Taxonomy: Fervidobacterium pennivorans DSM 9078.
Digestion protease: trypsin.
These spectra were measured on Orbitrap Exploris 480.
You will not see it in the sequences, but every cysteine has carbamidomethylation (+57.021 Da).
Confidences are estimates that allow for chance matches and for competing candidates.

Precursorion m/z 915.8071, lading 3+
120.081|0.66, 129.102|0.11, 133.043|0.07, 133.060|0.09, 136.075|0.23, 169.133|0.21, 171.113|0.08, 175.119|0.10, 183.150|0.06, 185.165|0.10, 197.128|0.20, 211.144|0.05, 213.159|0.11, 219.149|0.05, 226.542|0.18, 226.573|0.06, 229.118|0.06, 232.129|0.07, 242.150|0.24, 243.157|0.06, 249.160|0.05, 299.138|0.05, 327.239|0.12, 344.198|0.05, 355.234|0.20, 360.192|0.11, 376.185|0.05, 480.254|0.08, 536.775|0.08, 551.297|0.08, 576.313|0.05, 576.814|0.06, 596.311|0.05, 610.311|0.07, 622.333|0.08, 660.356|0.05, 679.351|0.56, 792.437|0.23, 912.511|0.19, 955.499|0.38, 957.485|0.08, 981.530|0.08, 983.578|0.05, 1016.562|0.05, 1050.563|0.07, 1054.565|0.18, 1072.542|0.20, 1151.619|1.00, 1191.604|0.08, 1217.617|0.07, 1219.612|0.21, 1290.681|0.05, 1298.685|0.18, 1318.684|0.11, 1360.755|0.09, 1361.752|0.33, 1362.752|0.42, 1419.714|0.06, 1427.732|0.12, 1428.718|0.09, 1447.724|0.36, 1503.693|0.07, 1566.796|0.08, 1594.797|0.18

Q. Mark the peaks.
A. y1 (175.12); y4 (480.25); y5 (551.30); y6 (622.33); y7 (679.35); y8 (792.44); y9 (955.50); y10 (1054.57); y11 (1151.62); y11++ (576.31); y12 (1298.69); y13 (1427.73); b2 (213.16); b8 (912.51); b9 (1072.54); b9++ (536.78); b10 (1219.61); b10++ (610.31); b11 (1318.68); b12 (1447.72); b13 (1594.80); a2 (185.17); a11 (1290.68); a13 (1566.80); internal PV-CO (169.13); internal LG (171.11); internal PV (197.13); internal LD (229.12); internal LGA (242.15); internal FPV (344.20); internal PVY (360.19); internal FVE (376.19); immonium F (120.08); immonium C(cam) (133.04); immonium Y (136.08); y11++ isotope (576.81)

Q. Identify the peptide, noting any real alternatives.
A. VLLDRDSICFVEFPVYLGAASAFR [secure]

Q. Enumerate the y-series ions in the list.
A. y1, y4, y5, y6, y7, y8, y9, y10, y11, y12 and y13.

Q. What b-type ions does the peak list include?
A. b2, b8, b9, b10, b11, b12 and b13.

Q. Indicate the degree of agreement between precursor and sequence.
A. Using the theoretical m/z of 915.8071, one obtains an error of -0.1 ppm.